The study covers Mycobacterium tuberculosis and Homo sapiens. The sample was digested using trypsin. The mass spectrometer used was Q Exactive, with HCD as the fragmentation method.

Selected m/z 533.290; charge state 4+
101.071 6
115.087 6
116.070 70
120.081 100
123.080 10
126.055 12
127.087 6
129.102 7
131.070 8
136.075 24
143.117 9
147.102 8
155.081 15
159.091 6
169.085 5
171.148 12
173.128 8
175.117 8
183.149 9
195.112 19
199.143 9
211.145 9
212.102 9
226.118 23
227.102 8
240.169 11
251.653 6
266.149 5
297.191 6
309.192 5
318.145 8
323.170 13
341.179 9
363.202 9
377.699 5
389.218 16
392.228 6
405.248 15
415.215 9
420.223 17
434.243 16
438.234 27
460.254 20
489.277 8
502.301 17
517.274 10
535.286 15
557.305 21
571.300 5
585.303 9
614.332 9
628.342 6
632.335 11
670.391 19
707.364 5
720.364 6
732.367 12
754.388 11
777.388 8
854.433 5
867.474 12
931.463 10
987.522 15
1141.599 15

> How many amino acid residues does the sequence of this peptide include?
21 residues.

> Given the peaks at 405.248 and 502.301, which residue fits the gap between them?
The separation is 97.053, consistent with proline (P) at residue mass 97.053.

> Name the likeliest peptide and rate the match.
IPPPPPAPYGPGIFPPPPPQP 0.99

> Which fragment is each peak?
y1 116.070, y3 341.179, y4 438.234, y5 535.286, y6 632.335, b2 211.145, b4 405.248, b5 502.301, b7 670.391, b10 987.522, b12 1141.599, y2-H2O 226.118, y2-NH3 227.102, y3-H2O 323.170, y4-H2O 420.223, a2 183.149, int. GP-CO 127.087, int. GP 155.081, int. PP 195.112, int. GPG 212.102, int. PPA 266.149, int. PYG 318.145, int. PPPA 363.202, int. PPPP 389.218, int. PPPPA 460.254, int. PPPPQ 517.274, int. PPPPPA 557.305, int. PYGPGI 585.303, int. PPPPPQ 614.332, Imm-Q 101.071, Imm-F 120.081, Imm-Y 136.075

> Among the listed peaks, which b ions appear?
b2, b4, b5, b7, b10 and b12.

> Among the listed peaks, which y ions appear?
y1, y3, y4, y5 and y6.

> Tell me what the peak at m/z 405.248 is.
Peak at m/z 405.248, assigned b4: the first 4 residues (IPPP), charge 1+.